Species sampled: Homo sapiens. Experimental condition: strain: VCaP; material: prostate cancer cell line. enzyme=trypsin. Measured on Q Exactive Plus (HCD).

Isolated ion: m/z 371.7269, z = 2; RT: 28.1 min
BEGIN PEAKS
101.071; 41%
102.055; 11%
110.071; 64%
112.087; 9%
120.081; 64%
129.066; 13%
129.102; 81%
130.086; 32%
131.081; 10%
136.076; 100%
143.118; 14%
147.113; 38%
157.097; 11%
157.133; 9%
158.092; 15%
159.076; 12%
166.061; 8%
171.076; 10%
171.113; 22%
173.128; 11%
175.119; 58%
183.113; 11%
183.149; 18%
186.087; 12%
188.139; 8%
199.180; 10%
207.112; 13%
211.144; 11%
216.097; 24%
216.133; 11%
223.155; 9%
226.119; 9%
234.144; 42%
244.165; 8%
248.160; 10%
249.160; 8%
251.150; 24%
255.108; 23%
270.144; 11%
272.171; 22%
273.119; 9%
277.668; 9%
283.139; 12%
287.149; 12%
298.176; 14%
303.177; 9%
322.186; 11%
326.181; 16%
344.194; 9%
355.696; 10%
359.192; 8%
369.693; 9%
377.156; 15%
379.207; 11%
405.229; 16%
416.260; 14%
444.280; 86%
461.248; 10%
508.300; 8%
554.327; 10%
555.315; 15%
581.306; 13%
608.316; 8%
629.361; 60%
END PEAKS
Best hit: LGQPLSK
Reliability: 99%
Modifications: none
Elemental formula: C33H59N9O10
Monoisotopic mass: 741.4385 Da
Error: +1.0 ppm
Matched intensity: 37%
Protein match: Pleckstrin homology domain-containing family M member 2 (PLEKHM2, Q8IWE5)
Protein's organism: Homo sapiens
Precursor neutral mass: 741.439 Da
Fragment ions:
BEGIN PEAKS
101.071; 41% imm Q
102.055; 11% ?
110.071; 64% ?
112.087; 9% ?
120.081; 64% ?
129.066; 13% ?
129.102; 81% y1-18
130.086; 32% y1-17
131.081; 10% ?
136.076; 100% ?
143.118; 14% a2
147.113; 38% y1
157.097; 11% ?
157.133; 9% ?
158.092; 15% ?
159.076; 12% ?
166.061; 8% ?
171.076; 10% ?
171.113; 22% b2
173.128; 11% ?
175.119; 58% ?
183.113; 11% ?
183.149; 18% ?
186.087; 12% ?
188.139; 8% ?
199.180; 10% ?
207.112; 13% ?
211.144; 11% ?
216.097; 24% ?
216.133; 11% y2-18
223.155; 9% ?
226.119; 9% ?
234.144; 42% y2
244.165; 8% ?
248.160; 10% ?
249.160; 8% ?
251.150; 24% ?
255.108; 23% ?
270.144; 11% ?
272.171; 22% ?
273.119; 9% ?
277.668; 9% y5-18^2
283.139; 12% int(GQP)
287.149; 12% ?
298.176; 14% int(PLS)
303.177; 9% ?
322.186; 11% ?
326.181; 16% ?
344.194; 9% ?
355.696; 10% ?
359.192; 8% ?
369.693; 9% ?
377.156; 15% ?
379.207; 11% ?
405.229; 16% ?
416.260; 14% ?
444.280; 86% y4
461.248; 10% ?
508.300; 8% ?
554.327; 10% y5-18
555.315; 15% y5-17
581.306; 13% ?
608.316; 8% ?
629.361; 60% y6
END PEAKS